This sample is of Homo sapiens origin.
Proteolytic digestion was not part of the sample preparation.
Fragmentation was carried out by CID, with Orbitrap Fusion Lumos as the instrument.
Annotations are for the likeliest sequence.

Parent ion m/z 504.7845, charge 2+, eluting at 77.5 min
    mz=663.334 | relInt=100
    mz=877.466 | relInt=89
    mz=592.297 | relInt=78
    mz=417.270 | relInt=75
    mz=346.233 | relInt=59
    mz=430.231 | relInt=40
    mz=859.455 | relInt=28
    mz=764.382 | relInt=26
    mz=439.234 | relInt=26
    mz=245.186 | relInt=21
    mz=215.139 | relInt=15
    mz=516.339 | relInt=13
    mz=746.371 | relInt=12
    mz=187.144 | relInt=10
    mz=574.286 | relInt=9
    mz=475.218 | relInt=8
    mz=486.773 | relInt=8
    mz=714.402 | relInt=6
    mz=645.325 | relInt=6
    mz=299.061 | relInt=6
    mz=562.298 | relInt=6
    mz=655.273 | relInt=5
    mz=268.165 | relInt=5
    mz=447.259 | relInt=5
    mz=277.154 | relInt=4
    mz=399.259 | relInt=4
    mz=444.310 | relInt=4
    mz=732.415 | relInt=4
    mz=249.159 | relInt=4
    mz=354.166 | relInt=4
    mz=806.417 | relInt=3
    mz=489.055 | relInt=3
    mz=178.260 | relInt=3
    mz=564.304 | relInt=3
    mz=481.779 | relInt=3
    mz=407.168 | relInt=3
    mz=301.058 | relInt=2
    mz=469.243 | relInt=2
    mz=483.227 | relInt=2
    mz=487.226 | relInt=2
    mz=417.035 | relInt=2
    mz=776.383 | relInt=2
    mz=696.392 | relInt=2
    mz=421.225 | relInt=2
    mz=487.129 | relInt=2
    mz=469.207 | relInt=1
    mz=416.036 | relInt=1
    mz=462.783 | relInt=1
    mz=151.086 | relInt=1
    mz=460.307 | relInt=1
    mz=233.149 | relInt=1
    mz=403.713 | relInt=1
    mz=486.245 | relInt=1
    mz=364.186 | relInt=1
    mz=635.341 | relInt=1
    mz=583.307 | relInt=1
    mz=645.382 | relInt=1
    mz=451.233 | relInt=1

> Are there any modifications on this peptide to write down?
Modifications to report: none.

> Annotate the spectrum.
y(2) (245.186), y(3) (346.233), y(4) (417.270), y(5) (516.339), y(6) (645.382), y(7) (732.415), b(2) (277.154), b(3) (364.186), b(5) (592.297), b(6) (663.334), b(7) (764.382), b(8) (877.466), y(4)-H2O (399.259), y(7)-H2O (714.402), b(4)-H2O (475.218), b(5)-H2O (574.286), b(6)-H2O (645.325), b(7)-H2O (746.371), b(8)-H2O (859.455), a(2) (249.159), a(5) (564.304), a(6) (635.341), int. TL-CO (187.144), int. TL (215.139)

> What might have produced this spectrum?
IYSEVATLI (0.99)

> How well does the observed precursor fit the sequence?
The deviation from the calculated m/z of 504.7842 is +0.5 ppm.

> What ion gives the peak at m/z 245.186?
That peak, m/z 245.186, is y(2): the last 2 residues (LI), charge 1+.

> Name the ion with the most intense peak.
m/z 663.334 is due to b(6), that is, the first 6 residues (IYSEVA), charge 1+.